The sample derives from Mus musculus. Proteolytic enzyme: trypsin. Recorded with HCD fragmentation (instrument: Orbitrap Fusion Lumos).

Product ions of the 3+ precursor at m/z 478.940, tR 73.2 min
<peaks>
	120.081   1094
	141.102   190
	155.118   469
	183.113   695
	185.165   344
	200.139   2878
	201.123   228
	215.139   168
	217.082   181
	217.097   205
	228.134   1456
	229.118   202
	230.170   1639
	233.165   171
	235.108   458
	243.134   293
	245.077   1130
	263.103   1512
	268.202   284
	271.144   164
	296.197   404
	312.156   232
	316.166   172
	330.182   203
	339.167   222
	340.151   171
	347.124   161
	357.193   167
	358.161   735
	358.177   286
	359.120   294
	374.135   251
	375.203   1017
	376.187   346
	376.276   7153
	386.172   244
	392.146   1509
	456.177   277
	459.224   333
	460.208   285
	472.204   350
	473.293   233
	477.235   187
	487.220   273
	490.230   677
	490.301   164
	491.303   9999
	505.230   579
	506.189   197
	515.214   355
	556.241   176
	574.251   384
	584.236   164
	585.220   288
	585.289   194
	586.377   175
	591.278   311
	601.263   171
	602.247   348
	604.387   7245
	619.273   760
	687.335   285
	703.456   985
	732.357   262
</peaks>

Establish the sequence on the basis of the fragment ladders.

The 3+ precursor at m/z 478.940 corresponds to a neutral mass of 1433.798 Da.

Take water plus a proton (19.018) as the start and read the y series from the C-terminus:
y1 376.276: +357.258 = K(+229.16)
y2 491.303: +115.027 = D
y3 604.387: +113.084 = L/I
y4 703.456: +99.069 = V
Mass difference, last y ion to MH+: 731.35 = an unassigned stretch

b fragments, read from the N-terminus, starting with one proton (1.007):
b2 228.134: +227.127 = perhaps A + R, or L/I + N, or Q + V (order unknown)
b3 375.203: +147.069 = F
b4 490.230: +115.027 = D
b5 619.273: +129.043 = E
b6 732.357: +113.084 = L/I

What the steps support is [227.127]FDELVLDK(tmt); they leave the rest open. Read L as L or I.

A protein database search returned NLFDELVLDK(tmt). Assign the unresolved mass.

- NL: calculated 227.127, observed 227.127
Calculated mass 1433.797 Da; observed 1433.798 Da.

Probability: 99%
Annotation:
* 491.303 = y2
* 604.387 = y3
* 376.276 = y1
* 200.139 = a2
* 230.170 = tag ion
* 263.103 = FD internal
* 392.146 = FDE internal
* 228.134 = b2
* 245.077 = DE internal
* 120.081 = Imm-F
* 375.203 = b3
* 703.456 = y4
* 619.273 = b5
* 358.161 = DEL internal
* 490.230 = b4
* 505.230 = LFDE internal
* 235.108 = FD-CO internal
* 602.247 = b5-NH3
* 376.187 = LFD internal
* 591.278 = a5
* 243.134 = EL internal
* 358.177 = b3-NH3
* 732.357 = b6
* 374.135 = FDE-H2O internal
* 473.293 = y6 2+
* 201.123 = LD-CO internal
* 229.118 = LD internal
* 217.082 = DE-CO internal
* 586.377 = y3-H2O
* 601.263 = b5-H2O
* 340.151 = DEL-H2O internal
* 215.139 = EL-CO internal
* 357.193 = b3-H2O